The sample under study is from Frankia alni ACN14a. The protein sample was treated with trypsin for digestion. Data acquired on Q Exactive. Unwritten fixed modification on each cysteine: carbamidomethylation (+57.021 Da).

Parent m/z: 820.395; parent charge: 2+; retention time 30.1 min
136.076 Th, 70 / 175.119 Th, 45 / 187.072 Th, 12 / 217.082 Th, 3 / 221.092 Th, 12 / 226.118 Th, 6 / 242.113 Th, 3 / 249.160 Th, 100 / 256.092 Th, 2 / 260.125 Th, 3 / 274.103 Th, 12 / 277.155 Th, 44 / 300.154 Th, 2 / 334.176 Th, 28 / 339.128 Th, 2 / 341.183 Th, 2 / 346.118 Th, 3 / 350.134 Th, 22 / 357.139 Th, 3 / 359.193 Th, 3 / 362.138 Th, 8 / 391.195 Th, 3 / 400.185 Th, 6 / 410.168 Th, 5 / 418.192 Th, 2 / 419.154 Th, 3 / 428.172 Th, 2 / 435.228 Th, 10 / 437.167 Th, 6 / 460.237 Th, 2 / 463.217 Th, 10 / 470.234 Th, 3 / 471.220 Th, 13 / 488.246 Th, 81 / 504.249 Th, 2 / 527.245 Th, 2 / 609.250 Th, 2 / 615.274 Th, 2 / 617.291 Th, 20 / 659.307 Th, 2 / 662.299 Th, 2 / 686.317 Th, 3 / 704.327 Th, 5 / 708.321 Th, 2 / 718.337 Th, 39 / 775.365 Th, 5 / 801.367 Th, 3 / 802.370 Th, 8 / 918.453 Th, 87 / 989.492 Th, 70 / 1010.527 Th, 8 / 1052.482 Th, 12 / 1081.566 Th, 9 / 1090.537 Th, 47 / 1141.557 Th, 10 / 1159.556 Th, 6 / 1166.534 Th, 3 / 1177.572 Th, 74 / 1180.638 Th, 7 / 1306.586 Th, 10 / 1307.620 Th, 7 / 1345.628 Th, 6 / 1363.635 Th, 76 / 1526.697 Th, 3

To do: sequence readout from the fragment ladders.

Converting the precursor at m/z 820.395 (2+) to neutral mass gives 1638.775 Da.

y ladder, starting at 19.018 for water plus a proton, read from the C-terminus:
y1 175.119: +156.101 = R
y3 391.195: +216.076 = a gap that fits D + T, or E + S (order open)
y4 488.246: +97.051 = P
y5 617.291: +129.045 = E
y6 718.337: +101.046 = T
y8 918.453: +200.116 = a gap that fits L/I + S, or T + V (order open)
y9 989.492: +71.039 = A
y10 1090.537: +101.045 = T
y11 1177.572: +87.035 = S
y ion 1363.635: +186.063 = a gap that fits W, or A + D, or E + G (order open)
y ion 1526.697: +163.062 = Y
Remainder from the last y ion to MH+: 113.09 = L/I

b ions: N-terminus first, starting mass one proton (1.007):
b2 277.155: +276.148 = a gap that fits L/I + Y (order open)
b3 334.176: +57.021 = G
b4 463.217: +129.041 = E

So far the sequence reads LYGESTA<200.116>TEP<216.076>R, with masses in place of the unread parts. Any L could be I.

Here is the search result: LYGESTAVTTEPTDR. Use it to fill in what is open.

200.116: VT, 200.116 by calculation
216.076: TD, 216.075 by calculation
Total: 1638.774 Da calculated, 1638.775 Da from the precursor.

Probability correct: 99%
Assignments:
imm(Y) 136.076
y1 175.119
internal GE 187.072
internal ES 217.082
internal YG 221.092
internal STA-18 242.113
a2 249.160
internal GES-18 256.092
internal STA 260.125
internal GES 274.103
b2 277.155
b3 334.176
internal YGE 350.134
internal STAV 359.193
y3 391.195
internal YGES 437.167
b4 463.217
y4-18 470.234
y4-17 471.220
y4 488.246
y5 617.291
b7-18 704.327
y6 718.337
y7-18 801.367
y8 918.453
y9 989.492
y10 1090.537
y11-18 1159.556
y11 1177.572
y13-18 1345.628
y13 1363.635
y14 1526.697